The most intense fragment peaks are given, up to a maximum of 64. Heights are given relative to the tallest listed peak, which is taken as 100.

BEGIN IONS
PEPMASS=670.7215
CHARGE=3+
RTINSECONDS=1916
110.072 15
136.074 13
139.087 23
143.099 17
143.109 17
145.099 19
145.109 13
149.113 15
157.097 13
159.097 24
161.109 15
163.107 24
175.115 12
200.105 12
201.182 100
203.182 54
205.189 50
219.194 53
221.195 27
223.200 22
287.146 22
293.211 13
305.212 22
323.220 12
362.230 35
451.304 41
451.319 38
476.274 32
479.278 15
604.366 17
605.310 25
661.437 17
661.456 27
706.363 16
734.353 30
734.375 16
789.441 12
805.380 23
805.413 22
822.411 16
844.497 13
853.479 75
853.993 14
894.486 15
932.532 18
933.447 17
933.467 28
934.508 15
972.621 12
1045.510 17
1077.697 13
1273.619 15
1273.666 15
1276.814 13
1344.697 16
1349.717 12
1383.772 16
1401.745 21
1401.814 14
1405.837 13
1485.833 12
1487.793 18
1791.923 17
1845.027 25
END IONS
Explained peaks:
y1 451.32
y3 661.46
y6 1077.70
y8 1276.81
y9 1405.84
b1 362.23
b2 476.27
b3 605.31
b4 734.35
b5 805.41
b6 933.47
b9 1349.72
a4 706.36
intact tag 305.21
Likeliest peptide: (itraq8)-GNEEAQIFRPLK(itraq8) - confident
Mods: an iTRAQ 8-plex tag on the N-terminus and an iTRAQ 8-plex tag on K12
Molecular formula: C76[13C]14H148N24[15N]2O25
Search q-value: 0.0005
From protein: 116 kDa U5 small nuclear ribonucleoprotein component (EFTUD2, A0ABI7WSW4)
Location: 579-590
Organism: Felis catus
Observed mass: 2009.143 Da

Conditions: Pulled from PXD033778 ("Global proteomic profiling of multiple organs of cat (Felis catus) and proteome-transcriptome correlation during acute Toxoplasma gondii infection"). Derived from Felis catus. Experimental condition: time: 7 days post-infection. The proteins were cleaved with trypsin. Spectra were acquired on TripleTOF 5600.